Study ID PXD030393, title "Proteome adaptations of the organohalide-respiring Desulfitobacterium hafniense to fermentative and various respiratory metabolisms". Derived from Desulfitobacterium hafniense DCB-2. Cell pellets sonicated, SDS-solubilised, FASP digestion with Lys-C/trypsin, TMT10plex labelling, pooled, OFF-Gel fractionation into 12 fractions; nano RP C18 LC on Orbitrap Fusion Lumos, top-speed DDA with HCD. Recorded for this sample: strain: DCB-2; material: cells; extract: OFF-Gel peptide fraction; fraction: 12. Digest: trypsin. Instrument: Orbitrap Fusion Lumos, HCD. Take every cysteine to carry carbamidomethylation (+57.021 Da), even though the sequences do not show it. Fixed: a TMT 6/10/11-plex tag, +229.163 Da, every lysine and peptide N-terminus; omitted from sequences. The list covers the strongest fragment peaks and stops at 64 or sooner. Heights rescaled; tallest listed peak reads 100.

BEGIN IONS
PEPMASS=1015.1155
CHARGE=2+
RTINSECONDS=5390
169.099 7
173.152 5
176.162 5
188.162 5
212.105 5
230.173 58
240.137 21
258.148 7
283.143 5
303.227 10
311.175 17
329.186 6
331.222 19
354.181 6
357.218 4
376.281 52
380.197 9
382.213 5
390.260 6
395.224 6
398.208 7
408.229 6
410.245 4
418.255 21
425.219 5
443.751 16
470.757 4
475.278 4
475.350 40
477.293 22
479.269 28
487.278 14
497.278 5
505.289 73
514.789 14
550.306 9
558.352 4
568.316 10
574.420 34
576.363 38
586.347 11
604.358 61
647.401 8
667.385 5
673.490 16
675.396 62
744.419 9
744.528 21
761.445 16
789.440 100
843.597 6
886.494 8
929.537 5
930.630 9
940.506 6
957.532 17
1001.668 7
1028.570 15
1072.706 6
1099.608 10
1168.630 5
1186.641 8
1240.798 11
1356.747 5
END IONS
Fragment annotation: y1 +K (376.28), y2 +V (475.35), y3 +V (574.42), y4 +V (673.49), y5 +A (744.53), y6 +V (843.60), y7 +S (930.63), y8 +A (1001.67), y9 +A (1072.71), y11 +PA (1240.80), b1 +T (331.22), b2 +S (418.26), b3 +S (505.29), b4 +V (604.36), b5 +A (675.40), b6 +N (789.44), b7 +P (886.49), b8 +A (957.53), b9 +A (1028.57), b10 +A (1099.61), b11 +S (1186.64), b13 +VA (1356.75), b3-H2O (487.28), b4-H2O (586.35), b8-NH3 (940.51), b11-H2O (1168.63), a1 (303.23), a2 (390.26), a3 (477.29), a4 (576.36), a5 (647.40), a6 (761.45), a8 (929.54), int. PA (169.10), int. NP (212.11), int. PAA (240.14), int. SVA (258.15), int. ANP (283.14), int. PAAA (311.18), int. AASV (329.19), int. ANPA (354.18), int. SVAV (357.22), int. VANP (382.21), int. PAAAS (398.21), int. PAAASV (497.28), cleaved tag (230.17)
Call: TSSVANPAAASVAVVVK
Confidence in the match: very high
Intensity explained: 86%
Cleavages seen: 16 of 16
Organism: Desulfitobacterium hafniense
Termini: one end was not made by the enzyme
Order not shown by the fragments: none